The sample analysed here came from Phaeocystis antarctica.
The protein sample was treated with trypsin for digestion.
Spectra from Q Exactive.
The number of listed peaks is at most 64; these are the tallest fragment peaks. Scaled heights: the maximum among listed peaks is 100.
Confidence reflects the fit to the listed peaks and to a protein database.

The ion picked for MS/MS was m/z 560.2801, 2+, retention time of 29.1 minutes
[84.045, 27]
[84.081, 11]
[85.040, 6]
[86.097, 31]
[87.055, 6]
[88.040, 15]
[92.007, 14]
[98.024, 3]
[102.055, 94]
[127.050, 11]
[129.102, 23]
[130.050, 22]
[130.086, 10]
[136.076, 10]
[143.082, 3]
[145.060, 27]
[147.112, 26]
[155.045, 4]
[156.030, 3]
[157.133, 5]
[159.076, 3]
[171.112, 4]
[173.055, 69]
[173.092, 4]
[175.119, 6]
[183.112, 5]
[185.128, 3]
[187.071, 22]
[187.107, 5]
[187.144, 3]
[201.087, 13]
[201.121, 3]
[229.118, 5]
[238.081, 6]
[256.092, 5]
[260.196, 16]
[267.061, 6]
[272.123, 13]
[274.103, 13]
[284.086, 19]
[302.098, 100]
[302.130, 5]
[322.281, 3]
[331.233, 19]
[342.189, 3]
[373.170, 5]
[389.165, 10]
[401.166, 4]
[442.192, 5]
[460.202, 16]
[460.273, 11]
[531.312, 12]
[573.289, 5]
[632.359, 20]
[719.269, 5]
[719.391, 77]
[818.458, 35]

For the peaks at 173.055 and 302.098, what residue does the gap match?
The step is 129.043; glutamate (E) has residue mass 129.043 and matches it.

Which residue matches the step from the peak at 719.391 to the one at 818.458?
Between the peaks lies a gap of 99.067, matching valine (V), for which the residue mass is 99.068.

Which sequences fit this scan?
1. DGEVSTAEALK (99%)

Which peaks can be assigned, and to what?
84.05,imm(E-H2O)
84.08,imm(K-NH3)
86.10,imm(L/I)
88.04,a_1+
102.06,imm(E)
129.10,y_1-H2O+
130.09,y_1-NH3+
145.06,a_2+
147.11,y_1+
155.05,b_2-H2O+
157.13,internal-AL-CO
159.08,internal-GE-CO
173.06,b_2+
173.09,internal-TA
185.13,internal-AL
187.07,internal-GE
187.11,internal-VS
201.09,internal-AE
201.12,internal-EV-CO
229.12,internal-EV
260.20,y_2+
272.12,internal-AEA
274.10,a_3+
284.09,b_3-H2O+
302.10,b_3+
331.23,y_3+
373.17,a_4+
389.17,internal-STAE
401.17,b_4+
460.27,y_4+
531.31,y_5+
632.36,y_6+
719.39,y_7+
818.46,y_8+

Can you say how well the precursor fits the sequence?
Error +0.1 ppm vs. calculated m/z 560.2800.

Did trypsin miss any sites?
Missed cleavages: none.

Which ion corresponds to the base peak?
m/z 302.098: b_3+, the first 3 residues (DGE), charge 1+.